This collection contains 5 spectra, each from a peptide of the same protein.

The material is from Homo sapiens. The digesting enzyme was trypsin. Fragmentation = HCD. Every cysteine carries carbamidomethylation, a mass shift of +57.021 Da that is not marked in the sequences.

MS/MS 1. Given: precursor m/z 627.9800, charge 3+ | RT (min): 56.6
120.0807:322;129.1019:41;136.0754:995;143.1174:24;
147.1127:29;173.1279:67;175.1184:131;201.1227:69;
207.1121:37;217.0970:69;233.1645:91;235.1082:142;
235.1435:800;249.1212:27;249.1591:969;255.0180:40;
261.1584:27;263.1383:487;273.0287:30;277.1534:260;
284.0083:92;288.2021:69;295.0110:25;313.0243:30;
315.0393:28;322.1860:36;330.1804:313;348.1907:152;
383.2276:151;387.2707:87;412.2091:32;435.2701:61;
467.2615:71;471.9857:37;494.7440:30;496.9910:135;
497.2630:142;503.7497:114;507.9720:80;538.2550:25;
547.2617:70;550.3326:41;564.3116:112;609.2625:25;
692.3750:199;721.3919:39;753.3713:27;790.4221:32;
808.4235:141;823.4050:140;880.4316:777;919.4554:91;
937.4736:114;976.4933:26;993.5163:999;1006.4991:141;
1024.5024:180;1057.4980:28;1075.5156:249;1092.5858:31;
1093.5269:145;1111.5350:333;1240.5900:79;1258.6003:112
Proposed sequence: YIFSLFSSESGNYVIR
Match confidence: 0.99
Alternative assignments: n/a
Peak assignments: [(120.0807, "immonium F"), (136.0754, "immonium Y"), (173.1279, "internal SL-CO"), (175.1184, "y1"), (201.1227, "internal SL"), (207.1121, "internal FS-CO"), (217.0970, "internal FS-H2O"), (233.1645, "internal IF-CO"), (235.1082, "internal FS"), (235.1435, "internal YV-CO"), (249.1591, "a2"), (261.1584, "internal IF"), (263.1383, "internal YV"), (277.1534, "b2"), (288.2021, "y2"), (330.1804, "internal IFS-H2O"), (348.1907, "internal IFS"), (387.2707, "y3"), (503.7497, "y9-H2O^2+"), (547.2617, "y10-H2O^2+"), (550.3326, "y4"), (721.3919, "y6"), (790.4221, "y7-H2O"), (808.4235, "y7"), (919.4554, "y8-H2O"), (937.4736, "y8"), (1006.4991, "y9-H2O"), (1024.5024, "y9"), (1093.5269, "y10-H2O"), (1111.5350, "y10"), (1240.5900, "y11-H2O"), (1258.6003, "y11")]

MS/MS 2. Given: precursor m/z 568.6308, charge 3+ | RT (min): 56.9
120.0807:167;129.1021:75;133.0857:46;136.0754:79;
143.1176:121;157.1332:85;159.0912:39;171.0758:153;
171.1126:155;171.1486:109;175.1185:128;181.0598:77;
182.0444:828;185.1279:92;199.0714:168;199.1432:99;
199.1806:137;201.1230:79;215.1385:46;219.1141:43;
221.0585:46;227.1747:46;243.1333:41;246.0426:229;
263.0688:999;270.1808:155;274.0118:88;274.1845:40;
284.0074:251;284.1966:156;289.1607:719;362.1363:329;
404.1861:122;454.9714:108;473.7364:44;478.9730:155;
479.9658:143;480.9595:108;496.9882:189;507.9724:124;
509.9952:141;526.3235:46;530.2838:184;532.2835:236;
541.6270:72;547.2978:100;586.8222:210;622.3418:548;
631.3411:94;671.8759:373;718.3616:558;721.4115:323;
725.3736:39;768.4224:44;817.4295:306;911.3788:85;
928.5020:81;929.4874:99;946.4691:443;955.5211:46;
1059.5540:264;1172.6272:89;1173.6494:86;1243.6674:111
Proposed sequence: DM[+15.9949]VVALLEVWKDNR
Match confidence: 0.99
Alternative assignments: n/a
Peak assignments: [(143.1176, "internal VA-CO"), (157.1332, "internal AL-CO"), (159.0912, "immonium W"), (171.1126, "internal VA"), (171.1486, "internal VV-CO"), (175.1185, "y1"), (185.1279, "internal AL"), (199.0714, "b2-CH4SO"), (199.1432, "internal VV"), (199.1806, "internal LL-CO"), (215.1385, "internal LE-CO"), (227.1747, "internal LL"), (243.1333, "internal LE"), (263.0688, "b2"), (270.1808, "internal VVA"), (284.1966, "internal VAL"), (289.1607, "y2"), (362.1363, "b3"), (404.1861, "y3"), (473.7364, "y7^2+"), (530.2838, "y8^2+"), (532.2835, "y4"), (547.2978, "parent-CH4SO^3+"), (586.8222, "y9^2+"), (622.3418, "y10^2+"), (671.8759, "y11^2+"), (718.3616, "y5"), (721.4115, "y12^2+"), (817.4295, "y6"), (946.4691, "y7"), (1059.5540, "y8"), (1172.6272, "y9"), (1243.6674, "y10")]

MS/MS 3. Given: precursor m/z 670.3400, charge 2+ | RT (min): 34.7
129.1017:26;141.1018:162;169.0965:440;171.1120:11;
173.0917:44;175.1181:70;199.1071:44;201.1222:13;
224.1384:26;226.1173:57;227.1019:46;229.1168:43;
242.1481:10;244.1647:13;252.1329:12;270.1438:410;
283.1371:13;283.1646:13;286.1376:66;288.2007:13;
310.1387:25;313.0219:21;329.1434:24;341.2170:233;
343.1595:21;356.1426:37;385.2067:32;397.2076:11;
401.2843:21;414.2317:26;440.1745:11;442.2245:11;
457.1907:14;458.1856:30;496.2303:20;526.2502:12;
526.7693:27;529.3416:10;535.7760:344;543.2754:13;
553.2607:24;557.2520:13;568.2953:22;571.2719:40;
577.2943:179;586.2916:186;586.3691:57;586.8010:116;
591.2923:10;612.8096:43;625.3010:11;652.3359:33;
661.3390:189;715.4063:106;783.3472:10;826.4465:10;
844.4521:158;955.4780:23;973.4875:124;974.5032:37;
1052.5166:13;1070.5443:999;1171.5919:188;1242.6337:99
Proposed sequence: PATPEEEGQIIR
Match confidence: 0.90
Alternative assignments: n/a
Peak assignments: [(141.1018, "a2"), (169.0965, "b2"), (171.1120, "internal TP-CO"), (173.0917, "internal AT"), (175.1181, "y1"), (199.1071, "internal TP"), (227.1019, "internal PE"), (242.1481, "a3"), (252.1329, "b3-H2O"), (270.1438, "b3"), (288.2007, "y2"), (356.1426, "internal PEE"), (401.2843, "y3"), (457.1907, "internal TPEE"), (496.2303, "b5"), (526.7693, "y9-H2O^2+"), (529.3416, "y4"), (535.7760, "y9^2+"), (577.2943, "y10-H2O^2+"), (586.2916, "y10^2+"), (586.3691, "y5"), (612.8096, "y11-H2O^2+"), (661.3390, "parent-H2O^2+"), (715.4063, "y6"), (826.4465, "y7-H2O"), (844.4521, "y7"), (955.4780, "y8-H2O"), (973.4875, "y8"), (1052.5166, "y9-H2O"), (1070.5443, "y9"), (1171.5919, "y10"), (1242.6337, "y11")]

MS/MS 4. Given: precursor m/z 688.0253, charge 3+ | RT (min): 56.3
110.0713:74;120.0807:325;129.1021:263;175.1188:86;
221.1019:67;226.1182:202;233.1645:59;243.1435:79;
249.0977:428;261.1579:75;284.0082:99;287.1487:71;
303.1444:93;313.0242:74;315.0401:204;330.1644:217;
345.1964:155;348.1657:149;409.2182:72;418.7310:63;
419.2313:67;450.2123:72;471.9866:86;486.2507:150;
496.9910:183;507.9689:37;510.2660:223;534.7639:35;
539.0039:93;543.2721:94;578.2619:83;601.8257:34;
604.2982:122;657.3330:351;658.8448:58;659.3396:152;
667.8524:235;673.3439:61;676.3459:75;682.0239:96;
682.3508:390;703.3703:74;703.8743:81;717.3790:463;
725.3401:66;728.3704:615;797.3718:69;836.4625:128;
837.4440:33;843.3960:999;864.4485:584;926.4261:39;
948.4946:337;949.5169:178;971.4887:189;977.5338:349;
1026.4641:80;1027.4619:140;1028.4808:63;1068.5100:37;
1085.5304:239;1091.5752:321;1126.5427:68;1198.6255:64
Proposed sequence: FRNWLFLNKDAFTFSR
Match confidence: 0.99
Alternative assignments: n/a
Peak assignments: [(120.0807, "immonium F"), (175.1188, "y1"), (233.1645, "internal LF-CO"), (243.1435, "internal NK"), (261.1579, "internal LF"), (287.1487, "b2-NH3"), (409.2182, "y3"), (486.2507, "y8^2+"), (510.2660, "y4"), (543.2721, "y9^2+"), (601.8257, "b9-NH3^2+"), (604.2982, "b4"), (657.3330, "y5"), (658.8448, "b10-H2O^2+"), (659.3396, "b10-NH3^2+"), (667.8524, "b10^2+"), (673.3439, "y11^2+"), (682.0239, "parent-H2O^3+"), (682.3508, "parent-NH3^3+"), (703.3703, "b11^2+"), (703.8743, "b11^2+ isotope"), (717.3790, "b5"), (728.3704, "y6"), (843.3960, "y7"), (864.4485, "b6"), (971.4887, "y8"), (977.5338, "b7"), (1068.5100, "y9-NH3"), (1085.5304, "y9"), (1091.5752, "b8"), (1198.6255, "y10")]

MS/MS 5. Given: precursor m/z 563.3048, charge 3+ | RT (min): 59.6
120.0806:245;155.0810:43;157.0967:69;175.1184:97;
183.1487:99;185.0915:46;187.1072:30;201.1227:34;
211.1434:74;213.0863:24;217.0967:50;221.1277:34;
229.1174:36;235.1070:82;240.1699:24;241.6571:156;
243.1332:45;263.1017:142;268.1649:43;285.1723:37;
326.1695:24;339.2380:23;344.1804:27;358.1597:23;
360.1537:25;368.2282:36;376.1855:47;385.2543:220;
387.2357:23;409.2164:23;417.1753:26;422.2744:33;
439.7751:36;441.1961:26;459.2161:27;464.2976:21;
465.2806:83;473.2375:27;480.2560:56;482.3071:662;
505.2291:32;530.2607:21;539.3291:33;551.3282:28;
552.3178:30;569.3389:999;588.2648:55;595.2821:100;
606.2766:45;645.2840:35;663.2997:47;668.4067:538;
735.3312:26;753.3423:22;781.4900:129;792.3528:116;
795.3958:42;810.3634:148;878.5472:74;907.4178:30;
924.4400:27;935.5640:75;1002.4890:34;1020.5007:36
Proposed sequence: FDLETFGPLVSPPIR
Match confidence: 0.99
Alternative assignments: n/a
Peak assignments: [(120.0806, "immonium F"), (155.0810, "internal GP"), (157.0967, "internal SP-CO"), (175.1184, "y1"), (183.1487, "internal PL-CO"), (185.0915, "internal SP"), (187.1072, "internal VS"), (201.1227, "internal DL-CO"), (211.1434, "internal PL"), (229.1174, "internal DL"), (235.1070, "a2"), (241.6571, "y4^2+"), (243.1332, "internal LE"), (263.1017, "b2"), (268.1649, "internal GPL"), (285.1723, "y5^2+"), (326.1695, "internal LET-H2O"), (344.1804, "internal LET"), (358.1597, "internal DLE"), (368.2282, "y3-NH3"), (376.1855, "b3"), (385.2543, "y3"), (439.7751, "y8^2+"), (464.2976, "y4-H2O"), (465.2806, "y4-NH3"), (482.3071, "y4"), (505.2291, "b4"), (551.3282, "y5-H2O"), (552.3178, "y5-NH3"), (569.3389, "y5"), (588.2648, "b5-H2O"), (606.2766, "b5"), (668.4067, "y6"), (735.3312, "b6-H2O"), (753.3423, "b6"), (781.4900, "y7"), (792.3528, "b7-H2O"), (810.3634, "b7"), (878.5472, "y8"), (907.4178, "b8"), (935.5640, "y9"), (1002.4890, "b9-H2O"), (1020.5007, "b9")]

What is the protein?
Ubiquitin carboxyl-terminal hydrolase 32 (USP32, Q8NFA0).